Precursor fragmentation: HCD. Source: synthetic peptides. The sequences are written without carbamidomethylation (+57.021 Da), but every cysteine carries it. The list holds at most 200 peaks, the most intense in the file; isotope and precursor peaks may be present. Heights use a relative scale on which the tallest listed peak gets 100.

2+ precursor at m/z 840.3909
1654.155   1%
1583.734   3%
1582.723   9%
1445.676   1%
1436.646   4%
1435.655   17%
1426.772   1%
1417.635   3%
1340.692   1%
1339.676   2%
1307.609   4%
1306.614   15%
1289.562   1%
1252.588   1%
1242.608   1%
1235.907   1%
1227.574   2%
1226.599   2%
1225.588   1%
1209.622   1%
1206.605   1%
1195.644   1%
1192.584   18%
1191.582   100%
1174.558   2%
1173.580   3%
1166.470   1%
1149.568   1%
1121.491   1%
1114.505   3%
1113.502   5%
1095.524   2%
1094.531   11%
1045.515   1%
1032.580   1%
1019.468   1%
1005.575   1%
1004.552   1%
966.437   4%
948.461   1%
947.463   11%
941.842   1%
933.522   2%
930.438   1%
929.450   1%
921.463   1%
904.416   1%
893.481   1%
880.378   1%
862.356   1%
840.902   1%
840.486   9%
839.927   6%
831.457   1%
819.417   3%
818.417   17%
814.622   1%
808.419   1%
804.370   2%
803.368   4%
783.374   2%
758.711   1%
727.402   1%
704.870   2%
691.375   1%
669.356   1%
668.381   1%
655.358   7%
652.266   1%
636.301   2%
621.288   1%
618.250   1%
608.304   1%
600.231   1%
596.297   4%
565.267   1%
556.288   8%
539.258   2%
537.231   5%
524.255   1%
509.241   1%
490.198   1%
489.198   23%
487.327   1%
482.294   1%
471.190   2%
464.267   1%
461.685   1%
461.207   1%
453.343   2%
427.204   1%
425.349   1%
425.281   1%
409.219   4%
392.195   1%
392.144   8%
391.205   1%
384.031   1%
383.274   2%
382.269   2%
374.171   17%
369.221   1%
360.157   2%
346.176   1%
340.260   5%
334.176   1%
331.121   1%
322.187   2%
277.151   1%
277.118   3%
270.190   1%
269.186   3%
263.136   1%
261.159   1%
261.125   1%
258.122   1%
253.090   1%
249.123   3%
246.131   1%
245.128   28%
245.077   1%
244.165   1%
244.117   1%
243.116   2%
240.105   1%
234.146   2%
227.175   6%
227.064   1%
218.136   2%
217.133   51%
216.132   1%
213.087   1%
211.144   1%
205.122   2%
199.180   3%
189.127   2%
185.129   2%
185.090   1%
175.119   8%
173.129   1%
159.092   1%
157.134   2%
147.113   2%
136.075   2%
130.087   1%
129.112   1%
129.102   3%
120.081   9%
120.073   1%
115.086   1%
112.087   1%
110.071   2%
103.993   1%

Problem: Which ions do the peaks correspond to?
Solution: 175.119 is y1, 322.187 is y2, 409.219 is y3, 556.288 is y4, 655.358 is y5, 818.417 is y6, 947.463 is y7, 1094.531 is y8, 1191.582 is y9, 596.297 is y9²⁺, 1306.614 is y10, 1435.655 is y11, 1582.723 is y12, 245.128 is b2, 374.171 is b3, 489.198 is b4, 862.356 is b7, 391.205 is y3-H2O, 392.195 is y3-NH3, 539.258 is y4-NH3, 929.450 is y7-H2O, 930.438 is y7-NH3, 1173.580 is y9-H2O, 1174.558 is y9-NH3, 1417.635 is y11-H2O, 471.190 is b4-H2O, 217.133 is a2, 346.176 is a3, 185.090 is DP-CO internal, 213.087 is DP internal, 227.064 is ED-H2O internal, 245.077 is ED internal, 249.123 is FE-CO internal, 277.118 is FE internal, 334.176 is VFS internal, 360.157 is DPF internal, 392.144 is FED internal, 537.231 is PFEY internal, 636.301 is PFEYV internal, 783.374 is PFEYVF internal, 112.087 is imm(R-NH3), 120.081 is imm(F), 129.112 is imm(R), 136.075 is imm(Y), 218.136 is a2 13C, 246.131 is b2 13C, 490.198 is b4 13C, 819.417 is y6 13C, 948.461 is y7 13C, 1095.524 is y8 13C, 1192.584 is y9 13C, 1307.609 is y10 13C, 1436.646 is y11 13C, 1583.734 is y12 13C

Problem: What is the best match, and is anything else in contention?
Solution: PFEDPFEYVFSFR
Confidence in the match: 0.99

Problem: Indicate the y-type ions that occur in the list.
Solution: y1, y2, y3, y4, y5, y6, y7, y8, y9, y10, y11 and y12.

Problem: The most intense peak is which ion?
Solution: The ion observed at m/z 1191.582 is y9. It represents the last 9 residues (PFEYVFSFR), charge 1+.

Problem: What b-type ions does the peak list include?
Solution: b2, b3, b4 and b7.